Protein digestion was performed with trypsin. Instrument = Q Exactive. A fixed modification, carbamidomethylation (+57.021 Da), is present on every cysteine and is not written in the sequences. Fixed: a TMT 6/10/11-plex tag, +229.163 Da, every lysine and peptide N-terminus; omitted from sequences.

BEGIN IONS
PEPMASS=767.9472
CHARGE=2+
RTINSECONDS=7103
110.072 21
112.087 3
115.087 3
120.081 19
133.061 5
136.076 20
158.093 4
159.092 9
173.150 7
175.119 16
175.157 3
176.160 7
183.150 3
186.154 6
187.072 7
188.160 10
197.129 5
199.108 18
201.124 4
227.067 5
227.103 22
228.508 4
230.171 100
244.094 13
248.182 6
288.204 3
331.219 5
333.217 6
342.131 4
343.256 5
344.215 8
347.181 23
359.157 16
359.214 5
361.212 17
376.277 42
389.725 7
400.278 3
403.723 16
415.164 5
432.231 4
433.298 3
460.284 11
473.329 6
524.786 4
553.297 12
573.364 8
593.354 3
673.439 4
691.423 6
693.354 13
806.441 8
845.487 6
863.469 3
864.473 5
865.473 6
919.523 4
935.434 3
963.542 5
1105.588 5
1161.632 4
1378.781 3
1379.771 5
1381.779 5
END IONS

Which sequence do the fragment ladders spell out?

Precursor at m/z 767.9472 and 2+, hence neutral mass 1533.880 Da.

y-ion ladder, read starting at the C-terminus, from H2O plus a proton (19.018):
y1 376.277: +357.259 = K(+229.16)
y 691.423: +315.146 = an unread stretch
y 806.441: +115.018 = D
y 863.469: +57.028 = G
Delta (MH+ - last y): 671.42 = an unread stretch

b series from the N-terminal end, starting value H+ (1.007):
b1 361.212: +360.205 = M with the terminal +229.16
b2 460.284: +99.072 = V
b3 573.364: +113.080 = L/I

Between the cleavages of b 573.364 and y 863.469, by the precursor mass: 99.06 = V

Reading, N- to C-terminus: MVLVGD{315.146}K (unresolved stretches are given as masses). Any L could be I.

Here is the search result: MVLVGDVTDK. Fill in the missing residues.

315.146 = VTD (calculated 315.143)
The peptide's calculated mass is 1533.884 Da.

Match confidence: 99%
Peak identities:
230.17: cleaved tag
333.22: a(1)
361.21: b(1)
376.28: y(1)
403.72: y(5)^2
432.23: y(6)^2
460.28: b(2)
573.36: b(3)
691.42: y(4)
806.44: y(5)
863.47: y(6)